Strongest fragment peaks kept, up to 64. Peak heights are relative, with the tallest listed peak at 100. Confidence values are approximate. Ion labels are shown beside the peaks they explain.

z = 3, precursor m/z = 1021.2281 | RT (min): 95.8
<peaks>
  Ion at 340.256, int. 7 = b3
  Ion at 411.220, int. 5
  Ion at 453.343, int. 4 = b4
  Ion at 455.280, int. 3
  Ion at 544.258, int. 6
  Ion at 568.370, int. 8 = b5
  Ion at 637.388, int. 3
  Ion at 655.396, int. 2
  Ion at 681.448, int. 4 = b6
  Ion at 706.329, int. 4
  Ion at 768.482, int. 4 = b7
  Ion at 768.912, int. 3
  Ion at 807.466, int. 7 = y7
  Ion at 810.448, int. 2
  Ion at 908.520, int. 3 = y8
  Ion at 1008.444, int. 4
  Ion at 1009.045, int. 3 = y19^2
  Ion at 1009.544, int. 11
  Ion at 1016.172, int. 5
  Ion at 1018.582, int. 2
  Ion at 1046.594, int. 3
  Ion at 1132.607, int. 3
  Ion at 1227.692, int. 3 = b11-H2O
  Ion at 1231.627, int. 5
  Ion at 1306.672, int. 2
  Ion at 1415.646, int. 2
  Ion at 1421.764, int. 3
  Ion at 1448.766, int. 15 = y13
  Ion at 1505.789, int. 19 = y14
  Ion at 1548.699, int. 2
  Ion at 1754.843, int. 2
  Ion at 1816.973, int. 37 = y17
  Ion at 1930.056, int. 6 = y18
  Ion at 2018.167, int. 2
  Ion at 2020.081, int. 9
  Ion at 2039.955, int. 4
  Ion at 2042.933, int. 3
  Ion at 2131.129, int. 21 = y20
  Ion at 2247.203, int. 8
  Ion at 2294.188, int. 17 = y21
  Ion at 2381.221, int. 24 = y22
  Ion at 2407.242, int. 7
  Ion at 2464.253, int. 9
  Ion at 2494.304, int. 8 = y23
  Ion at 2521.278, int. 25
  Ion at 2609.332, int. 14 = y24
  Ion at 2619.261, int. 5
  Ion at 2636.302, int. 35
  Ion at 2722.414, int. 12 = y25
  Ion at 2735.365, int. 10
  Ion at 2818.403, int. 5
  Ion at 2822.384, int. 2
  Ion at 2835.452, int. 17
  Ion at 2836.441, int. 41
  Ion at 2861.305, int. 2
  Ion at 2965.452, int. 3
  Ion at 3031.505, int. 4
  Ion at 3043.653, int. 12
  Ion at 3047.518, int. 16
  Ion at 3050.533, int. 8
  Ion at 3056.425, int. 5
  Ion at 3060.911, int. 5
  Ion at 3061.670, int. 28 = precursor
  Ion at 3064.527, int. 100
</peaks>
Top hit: LLLLDLSYNSIPTLGPSDLQTPHLEALK
Estimated confidence: high
Mods: none | Share of listed intensity explained: 37% | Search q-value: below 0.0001 | Source protein: Vasorin a (LOC116042877, A0A8C9WWI9) | Residues: 166-193 | Observed mass: 3060.662 Da
Likely also present: VETVDGGC(cam)NLELQLNLLETVC(cam)HVINPK (3+, m/z 1022.18): b5 544.258, b13 1415.646, y17 2020.081, y19 2247.203, y20 2407.242, y21 2464.253, y22 2521.278, y23 2636.302, y24 2735.365, y26 2965.452

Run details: Enzymatic digestion was performed using trypsin. The experiment used timsTOF Pro as its mass spectrometer.